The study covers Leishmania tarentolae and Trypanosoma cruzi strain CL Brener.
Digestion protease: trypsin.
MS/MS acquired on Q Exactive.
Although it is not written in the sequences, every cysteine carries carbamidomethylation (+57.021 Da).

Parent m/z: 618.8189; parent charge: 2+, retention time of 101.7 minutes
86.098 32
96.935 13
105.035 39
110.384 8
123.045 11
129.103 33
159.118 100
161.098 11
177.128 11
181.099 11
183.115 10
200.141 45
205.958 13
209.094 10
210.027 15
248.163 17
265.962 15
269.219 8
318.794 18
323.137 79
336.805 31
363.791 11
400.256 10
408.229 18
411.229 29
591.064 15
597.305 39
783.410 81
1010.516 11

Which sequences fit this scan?
EPNISVWYTK - 99%

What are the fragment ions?
248.163	y2
411.229	y3
597.305	y4
783.410	y6
1010.516	y8
129.103	y1-H2O
209.094	b2-H2O
323.137	b3-H2O
86.098	imm(L/I)

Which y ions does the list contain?
y2, y3, y4, y6 and y8.